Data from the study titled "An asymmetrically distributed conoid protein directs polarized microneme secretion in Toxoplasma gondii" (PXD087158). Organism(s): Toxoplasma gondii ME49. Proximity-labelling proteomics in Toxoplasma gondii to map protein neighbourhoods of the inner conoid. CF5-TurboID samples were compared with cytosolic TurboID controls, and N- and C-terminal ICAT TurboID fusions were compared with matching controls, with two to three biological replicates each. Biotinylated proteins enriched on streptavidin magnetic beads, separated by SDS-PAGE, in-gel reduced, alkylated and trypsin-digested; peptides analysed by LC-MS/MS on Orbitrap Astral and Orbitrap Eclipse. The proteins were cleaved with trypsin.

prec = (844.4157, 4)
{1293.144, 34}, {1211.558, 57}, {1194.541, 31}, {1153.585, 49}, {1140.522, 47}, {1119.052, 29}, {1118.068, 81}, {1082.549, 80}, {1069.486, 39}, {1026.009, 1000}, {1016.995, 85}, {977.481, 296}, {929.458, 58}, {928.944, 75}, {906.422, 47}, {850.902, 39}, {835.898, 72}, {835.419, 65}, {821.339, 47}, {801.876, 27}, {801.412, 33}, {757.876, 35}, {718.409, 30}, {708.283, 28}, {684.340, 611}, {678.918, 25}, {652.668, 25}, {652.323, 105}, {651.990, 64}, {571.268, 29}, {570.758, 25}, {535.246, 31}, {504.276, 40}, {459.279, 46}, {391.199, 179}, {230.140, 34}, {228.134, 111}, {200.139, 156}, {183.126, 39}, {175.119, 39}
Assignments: 175.119 is y1 | 459.279 is y3 | 850.902 is y15++ | 977.481 is y18++ | 651.990 is y18+++ | 1026.009 is y19++ | 684.340 is y19+++ | 1082.549 is y20++ | 1118.068 is y21++ | 1153.585 is y22++ | 228.134 is b2 | 391.199 is b3 | 906.422 is b8 | 1069.486 is b9 | 1140.522 is b10 | 1211.558 is b11 | 1016.995 is y19-H2O++ | 1194.541 is b11-NH3 | 200.139 is a2 | 652.323 is y18+++ iso1
Candidate: NLYLSAEDYAALPPGVVSGHFEEAVNGDQRR
Reliability: high, 90%
Modifications: none; Chemical formula: C148H224N42O49; Share of listed intensity explained: 80%; Cleavages seen: 11 of 30; Measured neutral mass: 3373.634 Da; Order not shown by the fragments: N1-L2, L4-D8, P14-V16, V17-D28, Q29-R30